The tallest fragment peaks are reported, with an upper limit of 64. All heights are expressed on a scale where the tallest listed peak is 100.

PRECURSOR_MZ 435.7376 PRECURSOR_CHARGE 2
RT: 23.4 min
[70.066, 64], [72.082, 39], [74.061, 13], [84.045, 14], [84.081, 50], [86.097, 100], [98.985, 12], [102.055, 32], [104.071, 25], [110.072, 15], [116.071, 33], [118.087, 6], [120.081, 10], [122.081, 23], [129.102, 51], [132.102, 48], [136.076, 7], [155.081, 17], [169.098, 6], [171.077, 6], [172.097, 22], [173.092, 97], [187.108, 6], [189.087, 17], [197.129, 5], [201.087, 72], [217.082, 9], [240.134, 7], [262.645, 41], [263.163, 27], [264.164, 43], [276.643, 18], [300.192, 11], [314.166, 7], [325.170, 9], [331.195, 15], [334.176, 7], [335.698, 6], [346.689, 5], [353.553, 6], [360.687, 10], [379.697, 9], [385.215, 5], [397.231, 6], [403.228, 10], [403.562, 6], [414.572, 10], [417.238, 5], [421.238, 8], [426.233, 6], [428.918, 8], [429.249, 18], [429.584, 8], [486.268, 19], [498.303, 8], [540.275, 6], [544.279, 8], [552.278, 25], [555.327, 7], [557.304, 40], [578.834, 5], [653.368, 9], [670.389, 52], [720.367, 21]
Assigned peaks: 116.071 y1+ +P; 173.092 y2+ +G; 486.268 y5+ +KGQ; 557.304 y6+ +A; 670.389 y7+ +L; 335.698 y7++; 201.087 b2+ +AE; 155.081 y2-H2O+; 540.275 y6-NH3+; 653.368 y7-NH3+; 70.066 imm(P); 84.045 imm(E-H2O); 84.081 imm(K-NH3); 86.097 imm(L/I); 102.055 imm(E)
Candidates, best first:
  AELAKGQGP 0.99
PTMs: none
Formula: C37H63N11O13
Share of listed intensity explained: 47%
Cleavages seen: 5 of 8
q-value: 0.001
Protein: NADH dehydrogenase [ubiquinone] 1 beta subcomplex subunit 7 (NDUFB7, P17568)
Protein positions: 120-128
Neutral mass: 869.461 Da

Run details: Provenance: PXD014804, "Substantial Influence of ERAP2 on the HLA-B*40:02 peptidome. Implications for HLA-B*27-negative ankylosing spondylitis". Organism: Homo sapiens. The sample: strain: HMy2.C1R transfected with HLA-B*40:02; material: B lymphoblastoid cells; extract: HLA class I-bound peptides (W6/32 immunoaffinity, acid elution). There was no protease digestion in this experiment. These are HCD spectra acquired on Q Exactive.